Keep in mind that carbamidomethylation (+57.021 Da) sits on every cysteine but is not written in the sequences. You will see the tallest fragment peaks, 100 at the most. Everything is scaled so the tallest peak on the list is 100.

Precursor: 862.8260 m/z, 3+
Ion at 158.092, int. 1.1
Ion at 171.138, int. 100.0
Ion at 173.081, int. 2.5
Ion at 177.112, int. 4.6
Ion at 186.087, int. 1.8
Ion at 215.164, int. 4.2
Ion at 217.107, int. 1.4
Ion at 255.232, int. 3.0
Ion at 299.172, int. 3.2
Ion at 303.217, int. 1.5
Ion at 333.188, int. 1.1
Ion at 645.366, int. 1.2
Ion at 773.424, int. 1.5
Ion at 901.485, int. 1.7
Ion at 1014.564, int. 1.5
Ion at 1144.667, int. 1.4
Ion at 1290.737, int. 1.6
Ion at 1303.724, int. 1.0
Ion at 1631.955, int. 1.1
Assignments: y_12 (1290.74) | y_22++ (1144.67) | b_2 (186.09) | b_3 (299.17) | a_2 (158.09)
What it could be:
* NAIITLCGIGALVFGTQAAIKDIVK: 0.60
Neutral mass: 2585.456 Da
Apparently also in the isolation window: ATGEPAICLSIAVAFALQQALQSAR, charge 3, m/z 862.79; its peaks: y_3 (333.19) | y_6 (645.37) | y_7 (773.42) | y_8 (901.49) | y_9 (1014.56)

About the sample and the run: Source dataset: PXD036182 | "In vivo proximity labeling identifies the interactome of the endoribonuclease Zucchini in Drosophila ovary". Species sampled: Drosophila melanogaster. For digestion, trypsin was used. The measurements used Orbitrap Eclipse as the mass spectrometer and HCD for fragmentation.